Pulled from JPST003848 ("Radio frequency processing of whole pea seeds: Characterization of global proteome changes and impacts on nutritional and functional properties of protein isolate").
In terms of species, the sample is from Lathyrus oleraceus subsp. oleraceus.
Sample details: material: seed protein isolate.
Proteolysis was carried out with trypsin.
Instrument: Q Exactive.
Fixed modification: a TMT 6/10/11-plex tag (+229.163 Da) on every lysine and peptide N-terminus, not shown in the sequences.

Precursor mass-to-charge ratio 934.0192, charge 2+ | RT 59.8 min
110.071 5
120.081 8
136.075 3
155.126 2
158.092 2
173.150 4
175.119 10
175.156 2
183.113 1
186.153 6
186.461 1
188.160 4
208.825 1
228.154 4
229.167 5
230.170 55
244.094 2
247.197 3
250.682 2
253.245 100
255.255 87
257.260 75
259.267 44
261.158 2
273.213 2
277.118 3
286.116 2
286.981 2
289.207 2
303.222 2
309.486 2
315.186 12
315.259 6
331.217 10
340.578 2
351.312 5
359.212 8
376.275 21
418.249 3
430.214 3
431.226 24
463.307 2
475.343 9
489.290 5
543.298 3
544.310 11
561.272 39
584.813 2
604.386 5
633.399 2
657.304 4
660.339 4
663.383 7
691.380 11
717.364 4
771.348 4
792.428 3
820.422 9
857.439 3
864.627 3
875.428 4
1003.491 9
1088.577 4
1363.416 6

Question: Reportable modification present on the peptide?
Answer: None to report.

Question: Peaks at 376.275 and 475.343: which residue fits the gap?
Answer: With a residue mass of 99.068, valine (V) matches the gap of 99.068.

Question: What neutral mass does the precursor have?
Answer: It comes to 1866.024 Da, via (m/z − 1.00728) × 2.

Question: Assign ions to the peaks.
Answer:
376.275,y1 +K
475.343,y2 +V
604.386,y3 +E
359.212,b1 +E
561.272,b3 +SD
660.339,b4 +V
717.364,b5 +G
875.428,b7 +TG
1003.491,b9 +AG
331.217,a1
418.249,a2
120.081,immonium F
230.170,tag ion

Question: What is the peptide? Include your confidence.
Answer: ESDVGTGAGLFEVK
Est. probability: 99%